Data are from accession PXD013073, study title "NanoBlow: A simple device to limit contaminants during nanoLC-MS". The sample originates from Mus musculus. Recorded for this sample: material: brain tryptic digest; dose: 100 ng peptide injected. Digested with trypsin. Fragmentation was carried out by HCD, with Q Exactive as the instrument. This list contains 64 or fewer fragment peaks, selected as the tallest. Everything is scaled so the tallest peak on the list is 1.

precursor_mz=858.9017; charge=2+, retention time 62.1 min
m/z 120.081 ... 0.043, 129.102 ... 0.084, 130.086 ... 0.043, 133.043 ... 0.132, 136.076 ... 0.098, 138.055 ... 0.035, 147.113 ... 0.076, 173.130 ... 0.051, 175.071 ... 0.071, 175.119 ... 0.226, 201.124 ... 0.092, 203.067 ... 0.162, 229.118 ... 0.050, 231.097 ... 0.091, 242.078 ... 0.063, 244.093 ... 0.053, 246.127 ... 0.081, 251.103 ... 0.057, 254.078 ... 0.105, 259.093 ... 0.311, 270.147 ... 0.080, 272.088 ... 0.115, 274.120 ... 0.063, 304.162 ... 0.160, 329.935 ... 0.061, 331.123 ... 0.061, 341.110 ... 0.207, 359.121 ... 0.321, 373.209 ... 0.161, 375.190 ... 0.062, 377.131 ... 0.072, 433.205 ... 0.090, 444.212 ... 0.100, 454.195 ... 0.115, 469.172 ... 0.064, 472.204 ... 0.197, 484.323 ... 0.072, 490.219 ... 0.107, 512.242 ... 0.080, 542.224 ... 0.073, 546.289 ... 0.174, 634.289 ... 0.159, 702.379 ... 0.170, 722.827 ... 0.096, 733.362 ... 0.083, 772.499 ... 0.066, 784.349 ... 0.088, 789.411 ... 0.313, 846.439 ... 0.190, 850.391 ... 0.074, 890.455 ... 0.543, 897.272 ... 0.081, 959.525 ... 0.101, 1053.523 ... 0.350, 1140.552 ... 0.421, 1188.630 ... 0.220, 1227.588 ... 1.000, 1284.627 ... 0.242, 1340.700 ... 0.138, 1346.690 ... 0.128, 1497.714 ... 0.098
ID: DSSSLSSYTSGVLEER [99%]
Mods: none | Monoisotopic mass: 1715.7850 Da | Precursor mass error: +2.2 ppm | Intensity explained: 61% | Bonds covered: 12 of 15 | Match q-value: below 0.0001 | Protein: Cdc42 effector protein 4 (Cdc42ep4, Q9JM96) | Protein positions: 299-314 | Species: Mus musculus | Order taken from the database: D1-S2, G11-V12
Identified fragments: {"136.076": "imm Y", "173.130": "internal SL-CO", "175.071": "a_2", "175.119": "y_1", "201.124": "internal SL", "203.067": "b_2", "231.097": "internal EE-CO", "251.103": "internal SY", "259.093": "internal EE", "272.088": "b_3-H2O", "304.162": "y_2", "359.121": "b_4-H2O", "375.190": "internal SSSL", "377.131": "b_4", "433.205": "y_3", "472.204": "b_5-H2O", "490.219": "b_5", "546.289": "y_4", "702.379": "y_6", "789.411": "y_7", "850.391": "parent-NH3^2", "890.455": "y_8", "1053.523": "y_9", "1140.552": "y_10", "1227.588": "y_11", "1497.714": "y_14-NH3"}